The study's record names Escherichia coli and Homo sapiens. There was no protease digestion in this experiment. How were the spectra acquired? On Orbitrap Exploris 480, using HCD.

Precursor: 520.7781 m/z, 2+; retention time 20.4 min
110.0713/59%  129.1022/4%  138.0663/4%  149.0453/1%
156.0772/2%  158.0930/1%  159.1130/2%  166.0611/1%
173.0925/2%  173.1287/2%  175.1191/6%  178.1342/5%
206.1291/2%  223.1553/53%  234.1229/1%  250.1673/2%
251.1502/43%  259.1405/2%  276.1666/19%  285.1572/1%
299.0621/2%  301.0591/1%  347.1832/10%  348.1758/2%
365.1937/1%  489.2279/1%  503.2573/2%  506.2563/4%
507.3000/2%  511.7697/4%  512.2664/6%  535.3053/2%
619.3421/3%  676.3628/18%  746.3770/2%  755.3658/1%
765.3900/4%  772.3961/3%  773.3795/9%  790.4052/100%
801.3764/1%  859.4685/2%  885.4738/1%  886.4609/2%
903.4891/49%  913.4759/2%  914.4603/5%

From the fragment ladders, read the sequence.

The precursor is at m/z 520.7781, its charge is 2+, and its neutral mass is 1039.542 Da.

The y ladder begins at 19.018 (water plus a proton) and is read from the C-terminus:
y1 175.1191: +156.1013 = R
y2 276.1666: +101.0475 = T
y4 506.2563: +230.0897 = a gap that could be E + T, or M + V
y5 619.3421: +113.0858 = L/I
y6 676.3628: +57.0207 = G
y7 790.4052: +114.0424 = N
y8 903.4891: +113.0839 = L/I
Difference between MH+ and the last y ion: 137.06 = H

b series | from N-terminus | start H+ (1.007):
b2 251.1502: +250.1429 = a gap that could be H + L/I
b3 365.1937: +114.0435 = N
b? 765.3900: +400.1963 = an unassigned stretch
Last b -> MH+ - H2O (whole peptide): 257.15 = a gap that could be E + K, or R + T

These steps get as far as HLNGL[gap 230.0897]TR, leaving the gaps open. I and L are not distinguished.

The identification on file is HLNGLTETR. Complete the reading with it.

230.0897 = TE (calculated 230.090)
Total: 1039.541 Da calculated, 1039.542 Da from the precursor.

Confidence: 0.99
Identified fragments: 110.07 (immonium H); 158.09 (y1-NH3); 175.12 (y1); 223.16 (a2); 251.15 (b2); 259.14 (y2-NH3); 276.17 (y2); 285.16 (int LNG); 347.18 (b3-H2O); 365.19 (b3); 489.23 (y4-NH3); 506.26 (y4); 511.77 (prec-H2O++); 512.27 (prec-NH3++); 619.34 (y5); 676.36 (y6); 765.39 (b7); 772.40 (y7-H2O); 773.38 (y7-NH3); 790.41 (y7); 885.47 (y8-H2O); 886.46 (y8-NH3); 903.49 (y8)